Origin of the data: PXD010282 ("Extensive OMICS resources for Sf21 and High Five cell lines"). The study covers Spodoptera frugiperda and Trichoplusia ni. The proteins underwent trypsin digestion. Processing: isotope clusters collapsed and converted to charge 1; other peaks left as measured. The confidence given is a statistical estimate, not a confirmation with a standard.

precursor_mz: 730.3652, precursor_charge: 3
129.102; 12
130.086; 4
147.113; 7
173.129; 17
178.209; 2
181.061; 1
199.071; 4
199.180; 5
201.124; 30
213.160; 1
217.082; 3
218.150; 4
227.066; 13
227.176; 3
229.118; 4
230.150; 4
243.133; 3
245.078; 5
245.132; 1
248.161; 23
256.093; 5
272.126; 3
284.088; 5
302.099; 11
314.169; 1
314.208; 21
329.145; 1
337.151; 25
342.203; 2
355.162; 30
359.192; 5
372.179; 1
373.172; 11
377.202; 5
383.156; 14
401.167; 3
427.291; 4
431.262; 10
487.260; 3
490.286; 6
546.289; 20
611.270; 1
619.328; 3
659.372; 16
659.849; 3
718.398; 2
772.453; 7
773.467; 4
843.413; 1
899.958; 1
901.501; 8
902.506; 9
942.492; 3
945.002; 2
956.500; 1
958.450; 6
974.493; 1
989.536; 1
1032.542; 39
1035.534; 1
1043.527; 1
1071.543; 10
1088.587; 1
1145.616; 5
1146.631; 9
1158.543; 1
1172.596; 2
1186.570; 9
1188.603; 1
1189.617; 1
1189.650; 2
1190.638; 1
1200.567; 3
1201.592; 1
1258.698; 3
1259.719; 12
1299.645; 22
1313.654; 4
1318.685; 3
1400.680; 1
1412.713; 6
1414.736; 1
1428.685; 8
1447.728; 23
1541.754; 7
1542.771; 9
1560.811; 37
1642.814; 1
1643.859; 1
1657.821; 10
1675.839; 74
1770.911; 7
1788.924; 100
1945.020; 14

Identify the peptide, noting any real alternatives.
EN(deam)GVLDIEETVRDVELETK - 98%

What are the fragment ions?
129.10 y1-H2O+; 130.09 y1-NH3+; 147.11 y1+; 173.13 internal TV-CO; 201.12 internal TV; 213.16 internal VL; 217.08 a2+; 227.07 b2-H2O+; 229.12 internal LD; 230.15 y2-H2O+; 243.13 internal IE; 245.08 b2+; 248.16 y2+; 272.13 internal N(deam)GV; 284.09 b3-H2O+; 302.10 b3+; 342.20 internal LDI; 359.19 y3-H2O+; 372.18 internal IEE; 373.17 a4+; 377.20 y3+; 383.16 b4-H2O+; 401.17 b4+; 490.29 y4+; 611.27 b6-H2O+; 619.33 y5+; 659.85 y11++; 718.40 y6+; 989.54 y8+; 1088.59 y9+; 1189.65 y10+; 1200.57 b11+; 1318.69 y11+; 1447.73 y12+; 1560.81 y13+; 1657.82 y14-H2O+; 1675.84 y14+; 1770.91 y15-H2O+; 1788.92 y15+; 1945.02 y17+

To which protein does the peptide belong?
glutamate synthase (NADH) (LOC118262156, A0A9R0EEA1, Spodoptera frugiperda), residues 1525 to 1543 (other genes whose proteins hold it: 2).

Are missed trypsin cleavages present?
The count is 1, after R12.

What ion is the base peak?
Identity of m/z 1788.924: y15+ - the last 15 residues (LDIEETVRDVELETK), charge 1+.

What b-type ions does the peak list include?
b2, b3, b4 and b11.